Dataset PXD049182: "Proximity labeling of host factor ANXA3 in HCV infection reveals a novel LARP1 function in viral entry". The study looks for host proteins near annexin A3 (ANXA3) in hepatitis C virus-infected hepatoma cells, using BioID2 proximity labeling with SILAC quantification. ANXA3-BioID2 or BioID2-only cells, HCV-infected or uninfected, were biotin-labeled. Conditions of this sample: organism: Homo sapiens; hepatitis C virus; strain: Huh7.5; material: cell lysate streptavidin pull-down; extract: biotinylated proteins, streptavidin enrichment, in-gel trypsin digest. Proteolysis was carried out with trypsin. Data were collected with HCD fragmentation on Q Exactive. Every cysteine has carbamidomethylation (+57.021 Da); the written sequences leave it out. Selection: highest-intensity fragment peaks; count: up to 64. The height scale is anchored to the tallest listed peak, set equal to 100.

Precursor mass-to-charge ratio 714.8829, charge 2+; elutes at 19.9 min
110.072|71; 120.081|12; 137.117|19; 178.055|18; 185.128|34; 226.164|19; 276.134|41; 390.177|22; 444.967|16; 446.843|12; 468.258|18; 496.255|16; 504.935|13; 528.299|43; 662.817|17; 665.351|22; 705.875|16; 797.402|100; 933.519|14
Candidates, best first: {"VTSAHK[Label:13C(6)15N(2)]GPDETLR[Label:13C(6)15N(4)]": "80%"}
Observed mass: 1427.751 Da
Annotated peaks: y1 = 185.128; y4 = 528.299; y7 = 797.402; y8 = 933.519; y12++ = 665.351; b5 = 496.255; a5 = 468.258; p-H2O++ = 705.875; immonium H = 110.072